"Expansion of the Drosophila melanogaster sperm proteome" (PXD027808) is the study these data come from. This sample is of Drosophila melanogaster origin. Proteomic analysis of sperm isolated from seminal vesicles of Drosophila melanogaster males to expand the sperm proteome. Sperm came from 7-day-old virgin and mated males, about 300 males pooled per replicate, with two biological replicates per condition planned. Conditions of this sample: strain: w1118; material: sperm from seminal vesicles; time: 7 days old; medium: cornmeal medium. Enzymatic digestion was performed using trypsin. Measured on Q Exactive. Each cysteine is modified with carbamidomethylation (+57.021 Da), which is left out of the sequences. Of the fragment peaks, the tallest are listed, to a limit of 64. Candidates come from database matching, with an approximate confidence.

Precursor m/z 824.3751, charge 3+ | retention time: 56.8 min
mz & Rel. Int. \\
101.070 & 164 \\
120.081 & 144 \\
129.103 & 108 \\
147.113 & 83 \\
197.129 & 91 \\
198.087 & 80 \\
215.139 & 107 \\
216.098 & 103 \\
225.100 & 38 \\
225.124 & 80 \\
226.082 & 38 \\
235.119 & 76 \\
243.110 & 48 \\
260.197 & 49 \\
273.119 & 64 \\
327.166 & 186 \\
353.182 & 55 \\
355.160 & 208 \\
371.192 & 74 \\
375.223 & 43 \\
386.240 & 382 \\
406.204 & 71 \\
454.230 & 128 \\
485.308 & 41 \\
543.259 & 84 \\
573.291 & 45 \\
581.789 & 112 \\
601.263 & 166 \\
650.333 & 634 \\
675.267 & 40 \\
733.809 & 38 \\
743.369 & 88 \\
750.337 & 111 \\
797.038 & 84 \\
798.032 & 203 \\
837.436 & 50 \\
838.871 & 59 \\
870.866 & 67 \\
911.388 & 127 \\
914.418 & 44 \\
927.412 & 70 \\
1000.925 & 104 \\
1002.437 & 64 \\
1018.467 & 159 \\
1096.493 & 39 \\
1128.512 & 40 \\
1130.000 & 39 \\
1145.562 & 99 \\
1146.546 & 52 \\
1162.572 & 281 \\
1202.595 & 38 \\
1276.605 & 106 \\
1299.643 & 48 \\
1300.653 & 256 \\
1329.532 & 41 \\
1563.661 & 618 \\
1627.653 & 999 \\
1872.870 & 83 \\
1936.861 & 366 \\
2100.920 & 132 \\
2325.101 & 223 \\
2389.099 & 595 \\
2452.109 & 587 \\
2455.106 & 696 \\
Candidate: QSGVVM[Oxidation]LLPHSM[Dioxidation]EGMGPEHSSGR, 0.20; alternatively QSGVVM[Oxidation]LLPHSMEGM[Dioxidation]GPEHSSGR, 0.15; alternatively something unlisted, 0.65
The peaks do not settle the modification site.
Neutral mass: 2470.103 Da
Fragment ions for the leading candidate: 101.070 -> a1 | 198.087 -> b2-H2O | 216.098 -> b2 | 273.119 -> b3 | 355.160 -> b4-NH3 | 406.204 -> y4 | 454.230 -> b5-NH3 | 543.259 -> y5 | 601.263 -> b6-NH3 | 870.866 -> y16(2+) | 927.412 -> y17(2+) | 1000.925 -> y18(2+) | 1128.512 -> y21(2+) | 1627.653 -> y15 | 1936.861 -> y18-CH4SO